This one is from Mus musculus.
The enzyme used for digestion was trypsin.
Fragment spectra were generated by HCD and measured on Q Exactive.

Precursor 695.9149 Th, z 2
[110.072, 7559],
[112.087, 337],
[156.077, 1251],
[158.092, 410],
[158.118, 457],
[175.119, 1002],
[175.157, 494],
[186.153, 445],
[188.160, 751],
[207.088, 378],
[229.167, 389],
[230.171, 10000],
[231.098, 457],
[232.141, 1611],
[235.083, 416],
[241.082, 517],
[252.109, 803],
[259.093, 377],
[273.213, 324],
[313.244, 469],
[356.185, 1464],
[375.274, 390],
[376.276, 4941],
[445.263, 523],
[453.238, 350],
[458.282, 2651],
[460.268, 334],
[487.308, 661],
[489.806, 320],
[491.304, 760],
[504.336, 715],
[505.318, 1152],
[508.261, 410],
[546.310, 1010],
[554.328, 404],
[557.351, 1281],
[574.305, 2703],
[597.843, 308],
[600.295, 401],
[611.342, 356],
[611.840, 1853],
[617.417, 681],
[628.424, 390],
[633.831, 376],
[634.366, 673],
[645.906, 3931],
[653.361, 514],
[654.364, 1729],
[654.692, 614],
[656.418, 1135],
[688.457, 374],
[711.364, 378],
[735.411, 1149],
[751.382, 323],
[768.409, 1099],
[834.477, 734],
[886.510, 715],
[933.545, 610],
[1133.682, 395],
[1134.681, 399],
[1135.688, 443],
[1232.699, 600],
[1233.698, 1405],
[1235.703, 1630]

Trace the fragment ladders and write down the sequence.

Precursor: m/z 695.9149; charge: 2+; neutral mass: 1389.815 Da.

We read the y series from the C-terminus, starting from water plus a proton (19.018):
y1 376.276: +357.258 = K(+229.16)
y2 505.318: +129.042 = E
y3 634.366: +129.048 = E
y4 735.411: +101.045 = T
y5 834.477: +99.066 = V
y6 933.545: +99.068 = V
End of the y ladder to MH+: 457.28 = a gap, perhaps D + L/I, or E + V, after taking off the terminal +229.16

b ions read from the N-terminal end; the starting point is a proton (1.007):
b? 458.282: +457.275 = a gap, perhaps D + L/I, or E + V, or M + P, after taking off the terminal +229.16
b? 557.351: +99.069 = V
b? 656.418: +99.067 = V
b? 886.510: +230.092 = a gap, perhaps E + T, or M + V
From the last b ion to the whole peptide (MH+ - H2O): 486.30 = a gap, perhaps E + K(+229.16)

From these steps alone: [457.275]VVTEEK[TMT6plex].

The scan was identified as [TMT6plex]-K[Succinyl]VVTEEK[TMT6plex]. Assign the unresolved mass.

[TMT6plex]-K[Succinyl] accounts for the 457.275 gap (calc. 457.274).
Its calculated mass is 1389.812 Da, and the precursor gives 1389.815.

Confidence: high
Peak identities: 230.17 -> intact tag; 376.28 -> y1; 458.28 -> b1; 487.31 -> y2-H2O; 505.32 -> y2; 557.35 -> b2; 628.42 -> a3; 634.37 -> y3; 656.42 -> b3; 735.41 -> y4; 834.48 -> y5; 886.51 -> b5; 933.55 -> y6